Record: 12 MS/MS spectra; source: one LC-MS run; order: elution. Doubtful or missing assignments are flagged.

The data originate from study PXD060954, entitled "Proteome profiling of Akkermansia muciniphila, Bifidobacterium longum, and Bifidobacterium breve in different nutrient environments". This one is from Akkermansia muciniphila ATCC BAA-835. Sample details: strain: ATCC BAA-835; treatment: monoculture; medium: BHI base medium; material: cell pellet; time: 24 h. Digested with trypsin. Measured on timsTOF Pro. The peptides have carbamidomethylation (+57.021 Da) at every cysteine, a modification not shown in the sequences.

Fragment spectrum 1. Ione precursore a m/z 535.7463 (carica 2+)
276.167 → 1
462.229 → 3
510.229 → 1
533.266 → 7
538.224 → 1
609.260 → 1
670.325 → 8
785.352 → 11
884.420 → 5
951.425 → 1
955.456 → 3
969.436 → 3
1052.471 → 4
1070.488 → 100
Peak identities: none made
First choice: none found
Precursor neutral mass: 1069.478 Da

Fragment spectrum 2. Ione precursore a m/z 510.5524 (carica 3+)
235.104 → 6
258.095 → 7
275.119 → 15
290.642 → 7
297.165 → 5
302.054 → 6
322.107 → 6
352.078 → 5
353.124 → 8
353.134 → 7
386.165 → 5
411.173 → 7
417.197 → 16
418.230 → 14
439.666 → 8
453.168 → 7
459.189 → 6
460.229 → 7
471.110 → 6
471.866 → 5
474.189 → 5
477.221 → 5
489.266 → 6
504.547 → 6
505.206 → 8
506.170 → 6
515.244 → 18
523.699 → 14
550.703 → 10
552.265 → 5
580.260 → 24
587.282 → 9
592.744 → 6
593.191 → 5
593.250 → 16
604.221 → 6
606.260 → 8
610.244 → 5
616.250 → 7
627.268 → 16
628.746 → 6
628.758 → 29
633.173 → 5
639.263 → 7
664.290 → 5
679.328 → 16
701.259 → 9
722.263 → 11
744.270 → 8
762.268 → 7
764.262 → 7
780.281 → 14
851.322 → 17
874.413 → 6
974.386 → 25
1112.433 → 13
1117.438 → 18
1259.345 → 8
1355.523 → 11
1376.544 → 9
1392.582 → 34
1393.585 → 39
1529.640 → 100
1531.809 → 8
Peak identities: none made
First choice: no peptide assigned
Precursor neutral mass: 1528.635 Da

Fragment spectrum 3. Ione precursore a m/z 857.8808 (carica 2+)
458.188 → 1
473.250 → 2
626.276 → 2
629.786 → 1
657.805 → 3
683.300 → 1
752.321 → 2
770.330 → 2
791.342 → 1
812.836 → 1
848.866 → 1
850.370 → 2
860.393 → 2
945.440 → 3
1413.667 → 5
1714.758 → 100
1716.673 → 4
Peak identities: none made
First choice: none found
Precursor neutral mass: 1713.747 Da

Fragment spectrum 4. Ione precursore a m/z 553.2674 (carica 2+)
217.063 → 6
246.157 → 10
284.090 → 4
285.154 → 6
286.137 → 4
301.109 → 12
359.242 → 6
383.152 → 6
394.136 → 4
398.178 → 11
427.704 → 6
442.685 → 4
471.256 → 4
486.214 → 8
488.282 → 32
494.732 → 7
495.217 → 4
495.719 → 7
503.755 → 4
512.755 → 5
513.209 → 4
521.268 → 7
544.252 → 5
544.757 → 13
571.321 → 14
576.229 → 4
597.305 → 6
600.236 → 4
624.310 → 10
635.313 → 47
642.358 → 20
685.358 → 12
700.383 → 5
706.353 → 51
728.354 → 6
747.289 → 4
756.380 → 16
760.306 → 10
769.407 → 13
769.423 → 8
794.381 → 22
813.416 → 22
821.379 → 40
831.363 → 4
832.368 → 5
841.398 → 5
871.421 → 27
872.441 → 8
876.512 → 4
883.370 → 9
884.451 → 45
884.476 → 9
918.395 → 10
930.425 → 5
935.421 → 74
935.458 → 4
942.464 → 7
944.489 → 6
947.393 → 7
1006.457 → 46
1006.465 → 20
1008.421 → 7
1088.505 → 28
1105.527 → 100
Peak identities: y2 +AR 246.16; y3 +L 359.24; y4 +E 488.28; y5 +M(+15.99) 635.31; y6 +A 706.35; y7 +D 821.38; y8 +N 935.42; y9 +A 1006.47; b3 +VAN 285.15; b7 747.29; y4-NH3 471.26; y5-CH4SO 571.32; y6-CH4SO 642.36; y8-CH4SO 871.42; y8-NH3 918.40; y9-CH4SO 942.46; y9-H2O++ 494.73; y9-NH3++ 495.22; b4-NH3 383.15; b6-H2O 600.24; precursor-CH4SO++ 521.27; precursor-NH3++ 544.76; precursor 1105.53
First choice: VANDAM(+15.99)ELAR (0.99)
Molecular formula: C44H76N14O17S
Precursor error: -2.8 ppm
Intensity explained: 56%
Protein match: Ribosomal silencing factor RsfS (rsfS, B2UMY0)
Residues: 2-11
Precursor neutral mass: 1104.520 Da

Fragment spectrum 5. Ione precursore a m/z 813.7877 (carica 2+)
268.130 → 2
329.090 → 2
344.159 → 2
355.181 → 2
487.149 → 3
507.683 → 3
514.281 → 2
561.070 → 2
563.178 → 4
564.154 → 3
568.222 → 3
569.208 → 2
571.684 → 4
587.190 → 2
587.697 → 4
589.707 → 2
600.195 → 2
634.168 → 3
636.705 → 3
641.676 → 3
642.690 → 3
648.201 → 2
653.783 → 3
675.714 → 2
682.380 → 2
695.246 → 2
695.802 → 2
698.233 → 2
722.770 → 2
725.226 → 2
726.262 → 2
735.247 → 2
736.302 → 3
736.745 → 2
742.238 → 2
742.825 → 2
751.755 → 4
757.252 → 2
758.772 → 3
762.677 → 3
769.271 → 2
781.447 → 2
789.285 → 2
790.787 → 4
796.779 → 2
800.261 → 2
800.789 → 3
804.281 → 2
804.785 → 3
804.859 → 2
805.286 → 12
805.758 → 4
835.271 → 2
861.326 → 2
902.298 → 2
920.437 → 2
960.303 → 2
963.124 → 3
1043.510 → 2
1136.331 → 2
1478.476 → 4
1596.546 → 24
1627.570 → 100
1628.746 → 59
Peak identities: none made
First choice: not identified
Precursor neutral mass: 1625.561 Da

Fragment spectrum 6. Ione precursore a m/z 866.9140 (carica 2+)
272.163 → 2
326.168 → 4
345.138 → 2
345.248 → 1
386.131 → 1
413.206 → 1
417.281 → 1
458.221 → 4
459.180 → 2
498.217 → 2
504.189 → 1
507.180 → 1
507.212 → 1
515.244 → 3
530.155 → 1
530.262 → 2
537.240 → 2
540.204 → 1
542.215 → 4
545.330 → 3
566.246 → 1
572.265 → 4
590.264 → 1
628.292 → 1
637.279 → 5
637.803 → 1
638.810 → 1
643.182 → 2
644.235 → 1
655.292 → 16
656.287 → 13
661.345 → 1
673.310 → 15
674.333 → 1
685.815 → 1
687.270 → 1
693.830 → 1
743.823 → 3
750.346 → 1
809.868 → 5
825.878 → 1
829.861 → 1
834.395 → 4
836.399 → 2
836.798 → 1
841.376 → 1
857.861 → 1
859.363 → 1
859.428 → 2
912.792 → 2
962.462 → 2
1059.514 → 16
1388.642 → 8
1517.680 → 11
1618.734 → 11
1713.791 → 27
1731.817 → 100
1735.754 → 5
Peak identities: none made
First choice: no peptide assigned
Precursor neutral mass: 1731.813 Da
Several fragments fit a peptide of similar m/z: ITENGGTPQCEEAVVK (2+), giving y3 345.25; b4 458.22; b5 515.24; y5 545.33; b6 572.27; y8 962.46; y9 1059.51; y13 1388.64; y14 1517.68; y15 1618.73

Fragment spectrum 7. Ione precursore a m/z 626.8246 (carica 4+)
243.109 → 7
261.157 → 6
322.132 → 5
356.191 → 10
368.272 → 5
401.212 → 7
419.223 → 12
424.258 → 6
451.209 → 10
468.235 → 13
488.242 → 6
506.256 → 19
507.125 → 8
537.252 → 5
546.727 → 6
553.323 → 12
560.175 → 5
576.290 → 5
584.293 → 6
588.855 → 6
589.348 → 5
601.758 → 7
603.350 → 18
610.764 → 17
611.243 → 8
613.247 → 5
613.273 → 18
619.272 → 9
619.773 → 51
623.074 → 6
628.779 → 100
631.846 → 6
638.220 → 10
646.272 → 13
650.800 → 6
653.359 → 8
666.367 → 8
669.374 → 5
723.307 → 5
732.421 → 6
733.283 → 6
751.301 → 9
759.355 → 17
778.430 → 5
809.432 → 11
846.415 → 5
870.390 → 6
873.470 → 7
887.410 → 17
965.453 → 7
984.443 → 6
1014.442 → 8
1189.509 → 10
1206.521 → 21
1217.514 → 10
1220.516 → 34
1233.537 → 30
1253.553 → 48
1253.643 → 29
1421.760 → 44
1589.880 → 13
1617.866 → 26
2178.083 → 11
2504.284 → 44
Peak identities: none made
First choice: no reliable match
Precursor neutral mass: 2503.269 Da

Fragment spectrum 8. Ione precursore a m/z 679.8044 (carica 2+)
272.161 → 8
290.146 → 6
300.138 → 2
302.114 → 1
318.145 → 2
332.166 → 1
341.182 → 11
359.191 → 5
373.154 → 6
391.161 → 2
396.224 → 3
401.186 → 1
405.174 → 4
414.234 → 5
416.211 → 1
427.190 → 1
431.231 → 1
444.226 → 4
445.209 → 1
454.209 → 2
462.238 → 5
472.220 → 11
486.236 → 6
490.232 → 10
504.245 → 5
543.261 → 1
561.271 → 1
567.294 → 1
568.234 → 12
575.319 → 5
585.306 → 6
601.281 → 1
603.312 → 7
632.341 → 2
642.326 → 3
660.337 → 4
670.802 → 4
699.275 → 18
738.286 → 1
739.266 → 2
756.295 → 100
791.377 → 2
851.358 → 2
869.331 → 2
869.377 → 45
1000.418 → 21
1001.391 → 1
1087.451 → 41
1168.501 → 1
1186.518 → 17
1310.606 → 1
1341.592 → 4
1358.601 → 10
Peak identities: y2 +DR 290.15; y3 +D 405.17; y4 +Y 568.23; y5 +M 699.28; y6 +G 756.30; y7 +L 869.38; y8 +M 1000.42; y9 +S 1087.45; y10 +V 1186.52; b3 +TAV 272.16; b4 +S 359.19; b5 +M 490.23; b6 +L 603.31; b7 +G 660.34; b8 +M 791.38; y6-H2O 738.29; y6-NH3 739.27; y10-H2O 1168.50; b4-H2O 341.18; b5-H2O 472.22; b6-H2O 585.31; b7-H2O 642.33; a5 462.24; a6 575.32; a7 632.34; precursor-H2O++ 670.80; precursor 1358.60; int. VSM-H2O 300.14; int. VSM 318.15; int. SML 332.17; int. VSML 431.23
First choice: TAVSMLGMYDDR (0.99)
Molecular formula: C56H91N15O20S2
Precursor error: -4.7 ppm
Intensity explained: 87%
Protein match: Citrate synthase (Amuc_1572, B2ULK6)
Residues: 106-117
Precursor neutral mass: 1357.594 Da

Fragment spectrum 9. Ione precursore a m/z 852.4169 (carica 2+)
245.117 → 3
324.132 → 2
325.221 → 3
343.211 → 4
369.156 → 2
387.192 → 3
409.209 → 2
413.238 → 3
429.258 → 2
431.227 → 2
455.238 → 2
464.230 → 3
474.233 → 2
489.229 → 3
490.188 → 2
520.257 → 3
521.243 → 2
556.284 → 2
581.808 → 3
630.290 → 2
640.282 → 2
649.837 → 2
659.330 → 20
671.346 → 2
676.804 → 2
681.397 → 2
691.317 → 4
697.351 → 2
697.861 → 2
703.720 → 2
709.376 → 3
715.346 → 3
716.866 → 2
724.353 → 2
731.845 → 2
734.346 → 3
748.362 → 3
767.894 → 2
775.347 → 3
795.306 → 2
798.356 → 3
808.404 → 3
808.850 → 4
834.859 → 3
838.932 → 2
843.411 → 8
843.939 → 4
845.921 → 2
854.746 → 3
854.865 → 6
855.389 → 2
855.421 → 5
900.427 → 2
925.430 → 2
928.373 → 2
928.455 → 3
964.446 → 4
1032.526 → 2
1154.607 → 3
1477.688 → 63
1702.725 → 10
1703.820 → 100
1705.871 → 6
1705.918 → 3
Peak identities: none made
First choice: unknown
Precursor neutral mass: 1702.819 Da

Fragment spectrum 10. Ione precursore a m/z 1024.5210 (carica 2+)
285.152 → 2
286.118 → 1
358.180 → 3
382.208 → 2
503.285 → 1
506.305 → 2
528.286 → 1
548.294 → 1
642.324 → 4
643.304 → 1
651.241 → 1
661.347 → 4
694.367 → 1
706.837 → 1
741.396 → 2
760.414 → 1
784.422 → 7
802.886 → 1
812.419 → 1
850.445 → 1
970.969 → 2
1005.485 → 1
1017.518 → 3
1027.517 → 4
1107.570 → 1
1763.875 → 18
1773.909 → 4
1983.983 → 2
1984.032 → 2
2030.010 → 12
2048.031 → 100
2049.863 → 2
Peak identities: y5 503.29; y7 +GT 661.35; y8 +V 760.41; y11 +SPY 1107.57; y17 1763.88; b3 +QGV 285.15; b4 +P 382.21; b6 +LM(+15.99) 642.32; b7 +V 741.40; b8 +A 812.42; precursor 2048.03
First choice: QGVPLM(+15.99)VAESPYVGTGIEGK (0.90)
Molecular formula: C90H146N22O30S
Precursor error: -1.0 ppm
Intensity explained: 72%
Protein match: DNA-directed RNA polymerase subunit beta (rpoB, B2UQY2)
Residues: 622-641
Precursor neutral mass: 2047.027 Da

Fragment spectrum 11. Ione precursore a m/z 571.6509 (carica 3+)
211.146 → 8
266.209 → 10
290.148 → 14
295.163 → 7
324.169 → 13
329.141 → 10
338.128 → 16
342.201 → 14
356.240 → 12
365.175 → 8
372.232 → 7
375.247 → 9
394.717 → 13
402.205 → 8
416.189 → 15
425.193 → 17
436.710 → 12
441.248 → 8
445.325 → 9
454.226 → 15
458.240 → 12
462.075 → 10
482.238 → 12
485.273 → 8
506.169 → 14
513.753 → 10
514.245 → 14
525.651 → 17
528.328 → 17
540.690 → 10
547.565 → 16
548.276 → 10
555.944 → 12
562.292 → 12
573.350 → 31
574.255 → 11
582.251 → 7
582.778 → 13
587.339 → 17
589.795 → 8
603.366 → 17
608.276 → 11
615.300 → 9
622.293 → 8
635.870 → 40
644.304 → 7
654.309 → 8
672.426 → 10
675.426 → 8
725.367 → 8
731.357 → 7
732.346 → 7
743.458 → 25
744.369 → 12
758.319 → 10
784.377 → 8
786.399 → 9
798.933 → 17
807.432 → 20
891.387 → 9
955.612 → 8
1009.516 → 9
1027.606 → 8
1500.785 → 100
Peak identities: y5 573.35; y6 +V 672.43; y7 +A 743.46; y7++ 372.23; y12++ 635.87; y14 +DD 1500.79; y15++ +L 807.43; y15-NH3++ 798.93; b4-H2O 425.19; b11-NH3++ 562.29; int. VEI 342.20
First choice: VLDDVKDNAAVEIAIK (0.90)
Molecular formula: C75H129N19O26
Precursor error: -2.8 ppm
Intensity explained: 34%
Protein match: Uncharacterized protein (Amuc_1213, B2URF3)
Residues: 44-59
Precursor neutral mass: 1711.931 Da

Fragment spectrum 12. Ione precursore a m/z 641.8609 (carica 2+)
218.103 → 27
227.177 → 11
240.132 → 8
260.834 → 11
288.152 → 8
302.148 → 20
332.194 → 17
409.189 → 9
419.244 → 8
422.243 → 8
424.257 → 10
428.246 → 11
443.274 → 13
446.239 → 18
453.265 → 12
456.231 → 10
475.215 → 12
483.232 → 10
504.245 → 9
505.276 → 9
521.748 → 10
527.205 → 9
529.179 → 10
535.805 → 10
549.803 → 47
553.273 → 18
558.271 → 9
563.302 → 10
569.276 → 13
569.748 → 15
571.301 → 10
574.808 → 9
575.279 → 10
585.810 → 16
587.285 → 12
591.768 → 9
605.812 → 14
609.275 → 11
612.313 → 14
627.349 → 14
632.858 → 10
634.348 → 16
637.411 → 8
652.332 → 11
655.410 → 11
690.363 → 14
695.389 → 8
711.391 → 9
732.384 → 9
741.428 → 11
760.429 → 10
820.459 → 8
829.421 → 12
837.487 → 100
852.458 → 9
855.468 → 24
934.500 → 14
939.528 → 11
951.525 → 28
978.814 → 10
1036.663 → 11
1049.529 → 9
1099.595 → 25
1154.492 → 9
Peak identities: y5 627.35; y7 +PL 837.49; y7++ 419.24; y8 +N 951.53; y9++ +F 549.80; b3 +ALF 332.19; b4 +N 446.24; y7-NH3 820.46; y8-NH3 934.50; precursor-H2O++ 632.86
First choice: ALFNPLFLYGK (0.75)
Precursor neutral mass: 1281.707 Da